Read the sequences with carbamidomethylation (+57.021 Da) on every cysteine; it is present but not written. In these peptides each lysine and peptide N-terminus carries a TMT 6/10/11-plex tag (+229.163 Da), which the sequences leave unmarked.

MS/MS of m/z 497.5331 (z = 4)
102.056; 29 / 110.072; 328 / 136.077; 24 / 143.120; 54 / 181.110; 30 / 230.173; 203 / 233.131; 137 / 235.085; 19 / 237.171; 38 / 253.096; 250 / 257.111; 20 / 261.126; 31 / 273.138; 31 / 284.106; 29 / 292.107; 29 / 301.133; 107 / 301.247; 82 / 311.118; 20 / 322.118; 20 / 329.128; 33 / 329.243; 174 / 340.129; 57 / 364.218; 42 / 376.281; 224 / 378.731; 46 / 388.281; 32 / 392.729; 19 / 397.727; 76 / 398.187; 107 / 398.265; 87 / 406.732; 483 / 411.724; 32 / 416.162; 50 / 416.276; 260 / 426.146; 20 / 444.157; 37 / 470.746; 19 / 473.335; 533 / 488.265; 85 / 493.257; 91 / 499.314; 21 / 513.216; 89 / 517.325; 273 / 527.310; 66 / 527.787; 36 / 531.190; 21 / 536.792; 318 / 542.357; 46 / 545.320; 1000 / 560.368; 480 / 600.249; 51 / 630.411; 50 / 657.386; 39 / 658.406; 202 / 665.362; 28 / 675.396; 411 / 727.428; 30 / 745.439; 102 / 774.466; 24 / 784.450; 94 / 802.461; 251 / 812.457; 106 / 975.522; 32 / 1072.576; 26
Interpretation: VSELSGIPYHDSPK, 0.99
Modified residues: only the fixed ones
Mass error: +10.3 ppm
Intensity explained: 93%
Bond coverage: 13 of 13
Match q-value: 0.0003
Protein: Alanine--tRNA ligase (alaS, B8FQC2)
Organism: Desulfitobacterium hafniense
Ions assigned:
376.281	y1
473.335	y2
237.171	y2^2
560.368	y3
675.396	y4
812.457	y5
406.732	y5^2
975.522	y6
488.265	y6^2
1072.576	y7
536.792	y7^2
665.362	y10^2
329.243	b1
416.276	b2
545.320	b3
658.406	b4
745.439	b5
802.461	b6
542.357	y3-H2O
657.386	y4-H2O
397.727	y5-H2O^2
527.787	y7-H2O^2
398.265	b2-H2O
527.310	b3-H2O
727.428	b5-H2O
784.450	b6-H2O
301.247	a1
388.281	a2
517.325	a3
630.411	a4
774.466	a6
233.131	int. PY-CO
253.096	int. HD
261.126	int. PY
273.138	int. YH-CO
301.133	int. YH
322.118	int. HDS-H2O
340.129	int. HDS
398.187	int. PYH
416.162	int. YHD
513.216	int. PYHD
600.249	int. PYHDS
102.056	imm E
110.072	imm H
136.077	imm Y
230.173	intact tag

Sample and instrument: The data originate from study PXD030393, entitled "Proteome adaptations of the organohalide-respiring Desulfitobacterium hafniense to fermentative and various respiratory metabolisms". Taxonomy: Desulfitobacterium hafniense DCB-2. Recorded for this sample: strain: DCB-2; material: cells; extract: OFF-Gel peptide fraction; fraction: 05. Digestion of the proteins employed trypsin. Fragment spectra were generated by HCD and measured on Orbitrap Fusion Lumos.